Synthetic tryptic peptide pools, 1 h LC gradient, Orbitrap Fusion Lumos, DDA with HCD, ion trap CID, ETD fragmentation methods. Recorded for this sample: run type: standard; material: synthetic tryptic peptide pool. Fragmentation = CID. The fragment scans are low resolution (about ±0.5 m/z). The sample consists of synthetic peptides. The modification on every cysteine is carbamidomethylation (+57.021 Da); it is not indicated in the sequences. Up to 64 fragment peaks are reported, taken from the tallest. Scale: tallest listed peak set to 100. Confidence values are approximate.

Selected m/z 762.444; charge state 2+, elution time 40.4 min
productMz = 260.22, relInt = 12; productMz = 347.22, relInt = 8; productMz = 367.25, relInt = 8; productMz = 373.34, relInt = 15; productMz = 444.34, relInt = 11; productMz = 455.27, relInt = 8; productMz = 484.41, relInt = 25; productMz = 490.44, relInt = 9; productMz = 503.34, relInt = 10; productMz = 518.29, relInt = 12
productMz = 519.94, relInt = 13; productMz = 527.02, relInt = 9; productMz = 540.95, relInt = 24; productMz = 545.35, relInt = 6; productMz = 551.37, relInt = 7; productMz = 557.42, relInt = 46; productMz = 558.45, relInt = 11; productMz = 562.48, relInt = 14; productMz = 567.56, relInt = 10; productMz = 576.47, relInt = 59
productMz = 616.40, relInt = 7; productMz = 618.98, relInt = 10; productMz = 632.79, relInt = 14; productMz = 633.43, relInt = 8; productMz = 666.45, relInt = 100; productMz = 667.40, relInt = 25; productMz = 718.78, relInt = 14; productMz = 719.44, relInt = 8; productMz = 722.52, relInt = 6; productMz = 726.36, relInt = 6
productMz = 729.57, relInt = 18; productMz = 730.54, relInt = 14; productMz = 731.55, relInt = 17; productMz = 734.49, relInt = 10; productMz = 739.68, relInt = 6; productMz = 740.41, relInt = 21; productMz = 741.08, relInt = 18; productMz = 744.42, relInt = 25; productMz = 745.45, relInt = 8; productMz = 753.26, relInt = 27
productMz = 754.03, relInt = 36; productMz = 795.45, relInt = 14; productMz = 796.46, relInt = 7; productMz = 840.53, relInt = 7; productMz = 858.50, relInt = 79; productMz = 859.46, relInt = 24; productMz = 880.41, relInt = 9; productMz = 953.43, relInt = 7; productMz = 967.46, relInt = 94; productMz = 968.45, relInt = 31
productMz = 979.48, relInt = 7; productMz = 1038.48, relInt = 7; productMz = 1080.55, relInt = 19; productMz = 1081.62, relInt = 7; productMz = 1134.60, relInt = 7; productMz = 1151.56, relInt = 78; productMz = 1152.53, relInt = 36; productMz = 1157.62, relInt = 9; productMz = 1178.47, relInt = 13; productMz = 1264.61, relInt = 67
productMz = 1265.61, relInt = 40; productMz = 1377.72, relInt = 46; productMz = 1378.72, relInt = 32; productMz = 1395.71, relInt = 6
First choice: PIRALDEGDIALLK
Probability correct: 0.99
Theoretical neutral mass: 1522.8719 Da; Backbone bonds with an ion: 9 of 13; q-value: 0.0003; Precursor neutral mass: 1522.873 Da; Order not shown by the fragments: P1-R3, A4-L5, G8-D9
Assignments: y(2)+ 260.22 | y(3)+ 373.34 | y(4)+ 444.34 | y(5)+ 557.42 | y(7)+ 729.57 | y(8)+ 858.50 | y(11)+ 1157.62 | b(3)+ 367.25 | b(5)+ 551.37 | b(6)+ 666.45 | b(7)+ 795.45 | b(9)+ 967.46 | b(9)++ 484.41 | b(10)+ 1080.55 | b(10)++ 540.95 | b(11)+ 1151.56 | b(11)++ 576.47 | b(12)+ 1264.61 | b(13)+ 1377.72 | y(8)-H2O+ 840.53 | b(11)-NH3+ 1134.60 | parent-H2O++ 753.26 | y(5)+ isotope 558.45 | b(6)+ isotope 667.40 | b(7)+ isotope 796.46 | y(8)+ isotope 859.46 | b(9)+ isotope 968.45 | b(10)+ isotope 1081.62 | b(11)+ isotope 1152.53 | b(12)+ isotope 1265.61 | b(13)+ isotope 1378.72